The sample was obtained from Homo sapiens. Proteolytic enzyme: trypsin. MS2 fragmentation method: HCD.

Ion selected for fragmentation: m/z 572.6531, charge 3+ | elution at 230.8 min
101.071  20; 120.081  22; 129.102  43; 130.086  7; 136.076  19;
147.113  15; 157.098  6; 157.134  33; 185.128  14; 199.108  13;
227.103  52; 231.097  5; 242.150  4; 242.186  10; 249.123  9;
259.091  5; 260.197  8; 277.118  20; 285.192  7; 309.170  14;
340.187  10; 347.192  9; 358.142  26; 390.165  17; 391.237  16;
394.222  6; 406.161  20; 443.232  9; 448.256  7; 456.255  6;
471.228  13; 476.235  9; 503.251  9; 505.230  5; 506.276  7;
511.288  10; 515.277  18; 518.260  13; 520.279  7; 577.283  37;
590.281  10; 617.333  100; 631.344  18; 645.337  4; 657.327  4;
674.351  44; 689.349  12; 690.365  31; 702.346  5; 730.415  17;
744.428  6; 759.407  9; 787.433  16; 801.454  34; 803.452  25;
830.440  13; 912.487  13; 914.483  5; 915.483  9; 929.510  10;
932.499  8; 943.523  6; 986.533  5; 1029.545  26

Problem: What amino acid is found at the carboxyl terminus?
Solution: Lysine (K).

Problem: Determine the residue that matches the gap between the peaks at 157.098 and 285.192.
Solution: Gap: 128.094 | Match: lysine (K) | Residue mass: 128.095

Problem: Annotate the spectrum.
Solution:
101.071  Imm-Q
129.102  a1
130.086  y1-NH3
136.076  Imm-Y
147.113  y1
157.098  b1
157.134  internal AL-CO
185.128  internal AL
199.108  internal PE-CO
227.103  internal PE
242.150  internal LQ
242.186  y2-H2O
260.197  y2
285.192  b2
309.170  y5^2
340.187  internal LPE
358.142  internal PEM
390.165  internal PEY
391.237  y3
394.222  b6^2
456.255  y8-H2O^2
471.228  internal LPEM
503.251  y4-NH3
511.288  b4
518.260  internal KPEY
520.279  y4
617.333  y5
657.327  b5-NH3
674.351  b5
702.346  internal PEYLQA
730.415  y6
787.433  b6
801.454  y7
912.487  y8-NH3
929.510  y8
986.533  b8

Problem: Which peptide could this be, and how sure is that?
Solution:
  (+43.01)-LKPEYLQALPEMLK [confident, 99%]

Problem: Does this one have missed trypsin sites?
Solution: None present.

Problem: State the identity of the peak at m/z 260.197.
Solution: Ion y2 is the peak at m/z 260.197: the last 2 residues (LK), charge 1+.

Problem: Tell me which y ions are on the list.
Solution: y1, y2, y3, y4, y5, y6, y7 and y8.

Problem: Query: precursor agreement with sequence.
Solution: The error is +2.7 ppm, given a calculated m/z of 572.6515.